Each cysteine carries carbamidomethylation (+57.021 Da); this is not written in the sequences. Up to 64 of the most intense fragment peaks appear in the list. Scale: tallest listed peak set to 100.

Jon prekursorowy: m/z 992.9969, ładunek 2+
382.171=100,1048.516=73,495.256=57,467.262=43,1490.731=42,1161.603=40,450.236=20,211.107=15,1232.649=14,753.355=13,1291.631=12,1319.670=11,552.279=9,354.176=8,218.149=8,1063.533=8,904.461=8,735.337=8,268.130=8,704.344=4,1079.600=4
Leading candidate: IN(-17.03)GNIGNSALGSSIEEEVAK - favoured; or INGN(-17.03)IGNSALGSSIEEEVAK - outside chance
The doubt is over which residue is modified.
Matched peaks for the leading candidate: y2 at 218.15 | y6 at 704.34 | y8 at 904.46 | y10 at 1048.52 | y11 at 1161.60 | y12 at 1232.65 | y13 at 1319.67 | y15 at 1490.73 | b2 at 211.11 | b3 at 268.13 | b4 at 382.17 | b5 at 495.26 | b6 at 552.28 | b8 at 753.36 | b8-H2O at 735.34 | b12-H2O at 1063.53 | a4 at 354.18 | a5 at 467.26

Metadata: Organism(s): Pseudomonas putida KT2440. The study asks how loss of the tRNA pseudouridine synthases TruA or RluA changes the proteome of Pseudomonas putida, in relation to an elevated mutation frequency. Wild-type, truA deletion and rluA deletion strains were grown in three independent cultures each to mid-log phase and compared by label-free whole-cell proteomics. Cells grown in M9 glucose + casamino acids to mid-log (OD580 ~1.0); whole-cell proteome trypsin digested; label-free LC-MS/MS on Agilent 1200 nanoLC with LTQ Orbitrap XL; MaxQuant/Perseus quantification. The digestion used trypsin. Acquisition was done on LTQ Orbitrap XL.